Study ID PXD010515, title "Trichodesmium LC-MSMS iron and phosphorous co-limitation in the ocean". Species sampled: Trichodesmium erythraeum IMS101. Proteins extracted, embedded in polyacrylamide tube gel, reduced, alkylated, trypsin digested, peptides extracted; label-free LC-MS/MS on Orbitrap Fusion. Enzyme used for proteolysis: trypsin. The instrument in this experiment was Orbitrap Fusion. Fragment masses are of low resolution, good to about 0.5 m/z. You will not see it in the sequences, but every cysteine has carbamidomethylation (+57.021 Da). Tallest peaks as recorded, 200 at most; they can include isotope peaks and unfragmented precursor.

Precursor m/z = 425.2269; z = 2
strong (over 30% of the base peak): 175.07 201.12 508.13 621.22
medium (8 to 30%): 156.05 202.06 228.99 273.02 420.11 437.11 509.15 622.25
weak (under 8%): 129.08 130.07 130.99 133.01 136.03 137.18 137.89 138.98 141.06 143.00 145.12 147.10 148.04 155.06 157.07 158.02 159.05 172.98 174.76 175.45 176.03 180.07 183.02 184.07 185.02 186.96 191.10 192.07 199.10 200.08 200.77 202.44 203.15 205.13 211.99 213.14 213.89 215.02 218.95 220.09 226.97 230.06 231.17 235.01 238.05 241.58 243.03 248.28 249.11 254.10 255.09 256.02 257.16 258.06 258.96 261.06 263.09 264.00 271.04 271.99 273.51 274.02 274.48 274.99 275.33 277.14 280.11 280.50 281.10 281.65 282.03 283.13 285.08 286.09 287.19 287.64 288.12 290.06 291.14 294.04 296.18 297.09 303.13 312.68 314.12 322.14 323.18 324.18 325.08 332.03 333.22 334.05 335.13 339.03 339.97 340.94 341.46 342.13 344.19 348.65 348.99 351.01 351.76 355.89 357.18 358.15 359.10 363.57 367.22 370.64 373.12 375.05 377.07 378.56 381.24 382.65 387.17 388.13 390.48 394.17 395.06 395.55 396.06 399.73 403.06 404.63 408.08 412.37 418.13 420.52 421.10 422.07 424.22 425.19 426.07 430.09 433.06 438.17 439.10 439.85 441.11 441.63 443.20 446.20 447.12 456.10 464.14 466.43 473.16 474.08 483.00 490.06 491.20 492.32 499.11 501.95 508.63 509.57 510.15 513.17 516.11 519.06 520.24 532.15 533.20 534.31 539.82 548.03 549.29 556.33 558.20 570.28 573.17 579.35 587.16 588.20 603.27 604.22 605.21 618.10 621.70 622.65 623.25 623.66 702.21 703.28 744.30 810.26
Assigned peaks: 175.07 [y1], 290.06 [y2], 437.11 [y3], 508.13 [y4], 621.22 [y5], 228.99 [b2], 158.02 [y1-NH3], 273.02 [y2-NH3], 420.11 [y3-NH3], 491.20 [y4-NH3], 604.22 [y5-NH3], 201.12 [a2], 438.17 [y3 M+1], 492.32 [y4-NH3 M+1], 605.21 [y5-NH3 M+1]
Call: DILAFDR (confidence 0.99)
Modified residues: none; Chemical formula: C38H60N10O12; Monoisotopic mass: 848.4392 Da; Bonds covered: 5 of 6; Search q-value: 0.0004; Species: Trichodesmium erythraeum; Neutral mass: 848.439 Da; Order taken from the database: D1-I2